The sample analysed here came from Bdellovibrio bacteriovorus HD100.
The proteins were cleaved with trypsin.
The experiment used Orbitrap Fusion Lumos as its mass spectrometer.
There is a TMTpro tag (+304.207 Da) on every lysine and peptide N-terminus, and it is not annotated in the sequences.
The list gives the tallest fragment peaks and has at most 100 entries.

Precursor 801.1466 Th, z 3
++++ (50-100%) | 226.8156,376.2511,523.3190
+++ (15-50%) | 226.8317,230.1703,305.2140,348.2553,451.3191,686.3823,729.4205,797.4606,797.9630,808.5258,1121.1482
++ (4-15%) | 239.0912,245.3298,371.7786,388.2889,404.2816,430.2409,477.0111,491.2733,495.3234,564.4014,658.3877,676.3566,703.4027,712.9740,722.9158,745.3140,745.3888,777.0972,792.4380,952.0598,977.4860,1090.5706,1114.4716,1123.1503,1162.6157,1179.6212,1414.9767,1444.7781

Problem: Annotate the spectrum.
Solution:
ion	m/z
cleaved tag	305.2140
y1	451.3191
b2	491.2733
y2	564.4014
b4	676.3566
y7²⁺	712.9740
b10²⁺	797.4606
b10²⁺ iso1	797.9630
y4	808.5258
b7	977.4860
b8	1090.5706

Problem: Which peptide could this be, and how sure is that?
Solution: GEANVSDLAKPFLK - very high, 99%

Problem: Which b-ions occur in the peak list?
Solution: b2, b4, b7, b8 and b10.

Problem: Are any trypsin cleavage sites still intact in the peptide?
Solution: Count: 0.

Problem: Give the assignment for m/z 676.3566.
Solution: The ion b4 accounts for m/z 676.3566: the first 4 residues (GEAN), charge 1+.